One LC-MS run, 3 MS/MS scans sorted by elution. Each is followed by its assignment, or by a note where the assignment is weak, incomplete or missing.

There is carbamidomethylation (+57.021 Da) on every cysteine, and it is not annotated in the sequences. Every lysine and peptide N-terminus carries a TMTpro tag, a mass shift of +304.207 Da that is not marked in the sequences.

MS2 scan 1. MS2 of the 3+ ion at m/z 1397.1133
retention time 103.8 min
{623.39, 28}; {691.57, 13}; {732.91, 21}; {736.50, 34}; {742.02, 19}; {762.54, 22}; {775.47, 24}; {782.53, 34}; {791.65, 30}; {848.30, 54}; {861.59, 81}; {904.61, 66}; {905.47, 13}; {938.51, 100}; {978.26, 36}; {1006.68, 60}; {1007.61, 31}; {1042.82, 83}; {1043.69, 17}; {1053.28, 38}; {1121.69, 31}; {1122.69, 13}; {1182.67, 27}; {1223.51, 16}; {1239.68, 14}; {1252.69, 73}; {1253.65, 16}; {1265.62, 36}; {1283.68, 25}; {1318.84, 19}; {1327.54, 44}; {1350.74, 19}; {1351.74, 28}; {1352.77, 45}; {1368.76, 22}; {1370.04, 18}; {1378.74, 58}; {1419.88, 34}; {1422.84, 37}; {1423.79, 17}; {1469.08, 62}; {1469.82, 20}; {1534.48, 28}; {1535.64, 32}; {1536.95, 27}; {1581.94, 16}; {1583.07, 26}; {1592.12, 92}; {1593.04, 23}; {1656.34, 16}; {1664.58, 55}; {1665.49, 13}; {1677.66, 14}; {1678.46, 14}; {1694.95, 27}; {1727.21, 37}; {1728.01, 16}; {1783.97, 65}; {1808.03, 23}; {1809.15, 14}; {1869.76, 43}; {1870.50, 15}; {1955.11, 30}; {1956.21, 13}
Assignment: GITSVVPSHQATVLLFEPSNGTLLAVMDGNVITAK as its M+1 isotope, probability 60%; GITSVVPSHQATVLLFEPSN[Deamidated]GTLLAVMDGNVITAK, probability 40%
Ion assignments (top candidate):
{623.39, 28} y3; {691.57, 13} b11++; {732.91, 21} ?; {736.50, 34} y4; {742.02, 19} b12++; {762.54, 22} b5; {775.47, 24} ?; {782.53, 34} ?; {791.65, 30} b13++; {848.30, 54} b14++; {861.59, 81} b6; {904.61, 66} b15++; {905.47, 13} ?; {938.51, 100} ?; {978.26, 36} b16++; {1006.68, 60} y7; {1007.61, 31} y7 iso1; {1042.82, 83} b17++; {1043.69, 17} ?; {1053.28, 38} y18++; {1121.69, 31} y8; {1122.69, 13} y8 iso1; {1182.67, 27} b9; {1223.51, 16} ?; {1239.68, 14} ?; {1252.69, 73} y9; {1253.65, 16} y9 iso1; {1265.62, 36} ?; {1283.68, 25} ?; {1318.84, 19} ?; {1327.54, 44} b23++; {1350.74, 19} ?; {1351.74, 28} y10; {1352.77, 45} ?; {1368.76, 22} ?; {1370.04, 18} ?; {1378.74, 58} ?; {1419.88, 34} ?; {1422.84, 37} y11; {1423.79, 17} y11 iso1; {1469.08, 62} b26++; {1469.82, 20} ?; {1534.48, 28} b27++; {1535.64, 32} ?; {1536.95, 27} ?; {1581.94, 16} b13; {1583.07, 26} b28-H2O++; {1592.12, 92} b28++; {1593.04, 23} ?; {1656.34, 16} ?; {1664.58, 55} y29++; {1665.49, 13} ?; {1677.66, 14} b30++; {1678.46, 14} ?; {1694.95, 27} b14; {1727.21, 37} b31++; {1728.01, 16} ?; {1783.97, 65} ?; {1808.03, 23} b15; {1809.15, 14} b15 iso1; {1869.76, 43} b34++; {1870.50, 15} ?; {1955.11, 30} b16; {1956.21, 13} b16 iso1

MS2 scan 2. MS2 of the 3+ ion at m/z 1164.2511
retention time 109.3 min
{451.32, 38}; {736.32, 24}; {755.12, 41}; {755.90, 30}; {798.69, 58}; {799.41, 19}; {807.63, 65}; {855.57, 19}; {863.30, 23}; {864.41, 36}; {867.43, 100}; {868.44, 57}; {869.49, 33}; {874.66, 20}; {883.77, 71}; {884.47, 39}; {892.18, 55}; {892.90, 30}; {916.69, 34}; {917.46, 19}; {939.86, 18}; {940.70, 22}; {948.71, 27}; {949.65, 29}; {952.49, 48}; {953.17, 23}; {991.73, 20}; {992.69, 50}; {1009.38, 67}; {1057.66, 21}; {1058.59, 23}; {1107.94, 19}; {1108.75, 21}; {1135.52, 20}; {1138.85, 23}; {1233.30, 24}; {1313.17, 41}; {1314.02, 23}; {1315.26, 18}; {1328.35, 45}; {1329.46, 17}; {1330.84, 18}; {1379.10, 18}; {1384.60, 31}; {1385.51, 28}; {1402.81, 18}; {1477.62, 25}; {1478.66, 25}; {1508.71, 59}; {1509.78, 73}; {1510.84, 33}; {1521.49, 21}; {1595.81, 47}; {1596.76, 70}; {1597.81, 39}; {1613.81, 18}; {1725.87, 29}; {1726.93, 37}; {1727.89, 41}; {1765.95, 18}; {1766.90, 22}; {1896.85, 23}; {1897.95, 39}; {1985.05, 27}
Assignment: M[Oxidation]NVAMPSWFDIIGLSPDSQEDESGIK, probability 80%; MNVAM[Oxidation]PSWFDIIGLSPDSQEDESGIK, probability 10%
Ion assignments (top candidate):
{451.32, 38} y1; {736.32, 24} b4; {755.12, 41} y11++; {755.90, 30} ?; {798.69, 58} ?; {799.41, 19} ?; {807.63, 65} ?; {855.57, 19} ?; {863.30, 23} ?; {864.41, 36} ?; {867.43, 100} b5; {868.44, 57} b5 iso1; {869.49, 33} ?; {874.66, 20} y14-H2O++; {883.77, 71} y14++; {884.47, 39} ?; {892.18, 55} b13++; {892.90, 30} ?; {916.69, 34} ?; {917.46, 19} ?; {939.86, 18} y15++ or b14-H2O++; {940.70, 22} ?; {948.71, 27} b14++; {949.65, 29} ?; {952.49, 48} y6; {953.17, 23} ?; {991.73, 20} ?; {992.69, 50} ?; {1009.38, 67} ?; {1057.66, 21} ?; {1058.59, 23} ?; {1107.94, 19} ?; {1108.75, 21} ?; {1135.52, 20} ?; {1138.85, 23} ?; {1233.30, 24} ?; {1313.17, 41} ?; {1314.02, 23} ?; {1315.26, 18} ?; {1328.35, 45} ?; {1329.46, 17} ?; {1330.84, 18} ?; {1379.10, 18} ?; {1384.60, 31} b9; {1385.51, 28} b9 iso1; {1402.81, 18} ?; {1477.62, 25} ?; {1478.66, 25} ?; {1508.71, 59} y11; {1509.78, 73} ?; {1510.84, 33} ?; {1521.49, 21} ?; {1595.81, 47} y12; {1596.76, 70} ?; {1597.81, 39} ?; {1613.81, 18} ?; {1725.87, 29} b12; {1726.93, 37} b12 iso1; {1727.89, 41} ?; {1765.95, 18} y14; {1766.90, 22} y14 iso1; {1896.85, 23} ?; {1897.95, 39} ?; {1985.05, 27} ?

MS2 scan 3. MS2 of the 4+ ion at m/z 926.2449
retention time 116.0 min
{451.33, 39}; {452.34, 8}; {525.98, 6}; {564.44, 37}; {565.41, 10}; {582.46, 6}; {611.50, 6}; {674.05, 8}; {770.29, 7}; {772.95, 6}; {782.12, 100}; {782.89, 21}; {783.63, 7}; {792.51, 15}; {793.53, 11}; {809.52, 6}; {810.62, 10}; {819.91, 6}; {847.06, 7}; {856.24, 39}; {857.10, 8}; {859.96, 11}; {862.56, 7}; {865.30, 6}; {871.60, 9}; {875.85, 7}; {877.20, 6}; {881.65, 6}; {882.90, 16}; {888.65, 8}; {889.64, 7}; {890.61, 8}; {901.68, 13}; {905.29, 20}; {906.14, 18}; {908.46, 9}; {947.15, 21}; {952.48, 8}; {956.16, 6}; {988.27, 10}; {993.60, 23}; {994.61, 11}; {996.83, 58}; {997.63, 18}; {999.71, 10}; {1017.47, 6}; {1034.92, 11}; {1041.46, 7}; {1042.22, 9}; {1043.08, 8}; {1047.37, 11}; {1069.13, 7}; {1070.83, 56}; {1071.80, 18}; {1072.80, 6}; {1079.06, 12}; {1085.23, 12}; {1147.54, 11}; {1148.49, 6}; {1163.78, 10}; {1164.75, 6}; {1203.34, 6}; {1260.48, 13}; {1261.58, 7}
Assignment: ANLNYIGLDGNIGCLVN[Deamidated]GAGLAMATMDIIK, probability 65%; another sequence or form, probability 35%
Ion assignments:
{451.33, 39} y1; {452.34, 8} y1 iso1; {525.98, 6} ?; {564.44, 37} y2; {565.41, 10} y2 iso1; {582.46, 6} ?; {611.50, 6} ?; {674.05, 8} ?; {770.29, 7} ?; {772.95, 6} ?; {782.12, 100} b12++; {782.89, 21} ?; {783.63, 7} ?; {792.51, 15} y4; {793.53, 11} ?; {809.52, 6} ?; {810.62, 10} b13++; {819.91, 6} ?; {847.06, 7} ?; {856.24, 39} y14++; {857.10, 8} ?; {859.96, 11} ?; {862.56, 7} b5-H2O; {865.30, 6} ?; {871.60, 9} ?; {875.85, 7} ?; {877.20, 6} ?; {881.65, 6} ?; {882.90, 16} ?; {888.65, 8} ?; {889.64, 7} ?; {890.61, 8} ?; {901.68, 13} ?; {905.29, 20} ?; {906.14, 18} ?; {908.46, 9} ?; {947.15, 21} b15++; {952.48, 8} ?; {956.16, 6} ?; {988.27, 10} ?; {993.60, 23} b6; {994.61, 11} b6 iso1; {996.83, 58} b16++; {997.63, 18} ?; {999.71, 10} ?; {1017.47, 6} ?; {1034.92, 11} ?; {1041.46, 7} ?; {1042.22, 9} y17++; {1043.08, 8} ?; {1047.37, 11} ?; {1069.13, 7} ?; {1070.83, 56} y18++; {1071.80, 18} ?; {1072.80, 6} ?; {1079.06, 12} ?; {1085.23, 12} ?; {1147.54, 11} ?; {1148.49, 6} ?; {1163.78, 10} b8; {1164.75, 6} b8 iso1; {1203.34, 6} b21++; {1260.48, 13} ?; {1261.58, 7} ?

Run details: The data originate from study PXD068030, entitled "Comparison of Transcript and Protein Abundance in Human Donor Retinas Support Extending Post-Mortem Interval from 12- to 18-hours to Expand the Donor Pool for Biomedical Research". Organism(s): Homo sapiens. The sample: material: retina (macular punch inferior to fovea); mixed in multiplex: post-mortem interval 12 h and 18 h, 7 donors; fraction: high pH fraction 33% acetonitrile. Protein digestion was performed with trypsin. Run on Orbitrap Eclipse, fragmented with CID. Expect fragment mass errors of up to 0.5 m/z.